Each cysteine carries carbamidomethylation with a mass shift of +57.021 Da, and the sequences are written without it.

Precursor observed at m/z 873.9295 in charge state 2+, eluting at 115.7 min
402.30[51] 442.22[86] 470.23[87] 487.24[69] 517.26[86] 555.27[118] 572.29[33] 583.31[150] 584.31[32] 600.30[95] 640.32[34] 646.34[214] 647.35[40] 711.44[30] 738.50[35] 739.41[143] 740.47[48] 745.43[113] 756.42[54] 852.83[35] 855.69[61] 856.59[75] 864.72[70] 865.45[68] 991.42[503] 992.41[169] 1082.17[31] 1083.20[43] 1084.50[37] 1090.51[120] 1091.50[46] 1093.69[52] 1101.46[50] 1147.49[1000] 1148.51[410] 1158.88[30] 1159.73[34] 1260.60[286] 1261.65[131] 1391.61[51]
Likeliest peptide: LGANMIGVDMVEDNIR [very high]
Mods: none | Formula: C72H123N21O25S2 | Mass error: +0.2 ppm | Matched intensity: 85% | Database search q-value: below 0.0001 | Residues the ladder does not order: L1-N4, D9-M10, N14-R16
Explained peaks:
402.30[51][y(3)] 442.22[86][none] 470.23[87][b(5)-17] 487.24[69][b(5)] 517.26[86][y(4)] 555.27[118][none] 572.29[33][a(6)] 583.31[150][b(6)-17] 584.31[32][b(6)-17 M+1] 600.30[95][b(6)] 640.32[34][b(7)-17] 646.34[214][y(5)] 647.35[40][y(5) M+1] 711.44[30][none] 738.50[35][b(8)-18] 739.41[143][b(8)-17] 740.47[48][b(8)-17 M+1] 745.43[113][y(6)] 756.42[54][b(8)] 852.83[35][none] 855.69[61][none] 856.59[75][none] 864.72[70][none] 865.45[68][none] 991.42[503][y(8)] 992.41[169][y(8) M+1] 1082.17[31][none] 1083.20[43][none] 1084.50[37][b(11)-17] 1090.51[120][y(9)] 1091.50[46][y(9) M+1] 1093.69[52][none] 1101.46[50][b(11)] 1147.49[1000][y(10)] 1148.51[410][y(10) M+1] 1158.88[30][none] 1159.73[34][none] 1260.60[286][y(11)] 1261.65[131][y(11) M+1] 1391.61[51][y(12)]

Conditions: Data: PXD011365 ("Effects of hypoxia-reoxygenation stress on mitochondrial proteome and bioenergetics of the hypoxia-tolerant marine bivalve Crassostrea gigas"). The sample analysed here came from Magallana gigas. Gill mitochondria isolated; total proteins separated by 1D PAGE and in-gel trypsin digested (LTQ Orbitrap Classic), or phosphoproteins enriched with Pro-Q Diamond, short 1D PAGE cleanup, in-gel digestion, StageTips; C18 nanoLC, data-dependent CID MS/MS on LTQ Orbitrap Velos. The sample: material: gill mitochondria; extract: phosphoprotein-enriched mitochondrial proteins. Protease for the digest: trypsin. The experiment used CID for fragmentation. Expect fragment mass errors of up to 0.5 m/z.